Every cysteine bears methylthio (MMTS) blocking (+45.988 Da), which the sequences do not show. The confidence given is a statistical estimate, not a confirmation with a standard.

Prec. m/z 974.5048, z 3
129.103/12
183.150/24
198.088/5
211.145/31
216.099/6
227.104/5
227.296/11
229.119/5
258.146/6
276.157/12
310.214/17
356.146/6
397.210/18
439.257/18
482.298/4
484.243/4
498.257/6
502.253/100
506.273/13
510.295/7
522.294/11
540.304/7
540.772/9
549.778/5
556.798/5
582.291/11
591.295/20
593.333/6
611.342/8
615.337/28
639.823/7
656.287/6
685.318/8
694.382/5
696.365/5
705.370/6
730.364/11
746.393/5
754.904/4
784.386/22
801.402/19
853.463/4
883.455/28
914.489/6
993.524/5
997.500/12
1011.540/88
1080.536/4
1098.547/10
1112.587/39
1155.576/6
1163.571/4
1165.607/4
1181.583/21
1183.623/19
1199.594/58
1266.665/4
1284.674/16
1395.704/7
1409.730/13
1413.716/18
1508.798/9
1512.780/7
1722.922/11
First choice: KPEDSQVVNTTPLVETATPIADIPEEK
Est. probability: 99%
PTMs: none
Formula: C127H209N31O47
Calculated monoisotopic mass: 2920.4917 Da
Precursor mass error: +0.3 ppm
Intensity explained: 93%
Cleavages seen: 18 of 26
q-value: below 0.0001
Order not shown by the fragments: K1-Q6, P12-L13, P24-E25, E26-K27
Matched peaks:
ion	m/z
y1-18	129.103
PL-28 internal	183.150
SQ-18 internal	198.088
PL internal	211.145
SQ internal	216.099
b4-17^2+	227.104
VE internal	229.119
y2-18	258.146
y2	276.157
PLV internal	310.214
PEE internal	356.146
PIAD internal	397.210
PLVE internal	439.257
y4-18	484.243
y4	502.253
y9^2+	506.273
PIADI internal	510.295
PLVET internal	540.304
b10-18^2+	540.772
b10^2+	549.778
y10^2+	556.798
b11-18^2+	591.295
PLVETA internal	611.342
y5	615.337
b12-18^2+	639.823
PEDSQV internal	656.287
b6	685.318
b13-18^2+	696.365
b13^2+	705.370
y6	730.364
b14-17^2+	746.393
b14^2+	754.904
b7	784.386
y7	801.402
b8	883.455
y8	914.489
y9-18	993.524
b9	997.500
y9	1011.540
b10-18	1080.536
b10	1098.547
y10	1112.587
y11-18	1165.607
b11-18	1181.583
y11	1183.623
b11	1199.594
y12-18	1266.665
y12	1284.674
y13-18	1395.704
b13	1409.730
y13	1413.716
b14	1508.798
y14	1512.780
y16	1722.922

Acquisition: Species of origin: Arabidopsis thaliana. Conditions of this sample: strain: Col-0; material: seedlings, 7-day-old; extract: streptavidin pull-down of biotinylated proteins, on-bead trypsin digest. Protein cleavage by trypsin. These are HCD spectra acquired on Orbitrap Exploris 480.